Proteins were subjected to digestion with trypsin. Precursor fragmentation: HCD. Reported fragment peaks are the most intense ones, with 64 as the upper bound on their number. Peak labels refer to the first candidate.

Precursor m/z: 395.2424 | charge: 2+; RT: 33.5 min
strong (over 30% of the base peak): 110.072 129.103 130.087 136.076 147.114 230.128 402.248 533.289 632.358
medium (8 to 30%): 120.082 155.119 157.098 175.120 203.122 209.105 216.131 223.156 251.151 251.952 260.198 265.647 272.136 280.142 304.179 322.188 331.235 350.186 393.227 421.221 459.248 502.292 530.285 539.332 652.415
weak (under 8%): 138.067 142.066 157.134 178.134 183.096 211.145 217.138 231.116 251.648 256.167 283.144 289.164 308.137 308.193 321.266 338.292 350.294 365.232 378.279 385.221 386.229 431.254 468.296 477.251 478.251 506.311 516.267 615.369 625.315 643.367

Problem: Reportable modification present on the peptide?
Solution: None to report.

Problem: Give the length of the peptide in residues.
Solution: 7 residues in total.

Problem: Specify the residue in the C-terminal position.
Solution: Lysine, symbol K.

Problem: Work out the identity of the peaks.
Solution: [(147.11, "y1 +K"), (260.20, "y2 +L"), (331.24, "y3 +A"), (468.30, "y4 +H"), (539.33, "y5 +A"), (652.42, "y6 +L"), (251.15, "b2 +HL"), (322.19, "b3 +A"), (459.25, "b4 +H"), (230.13, "b4 2+"), (530.29, "b5 +A"), (265.65, "b5 2+"), (643.37, "b6 +L"), (129.10, "y1-H2O"), (130.09, "y1-NH3"), (304.18, "b3-H2O"), (223.16, "a2"), (431.25, "a4"), (502.29, "a5"), (209.11, "internal AH"), (280.14, "internal AHA"), (393.23, "internal LAHA"), (110.07, "imm. H")]

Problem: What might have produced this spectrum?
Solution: HLAHALK
Confidence: 0.99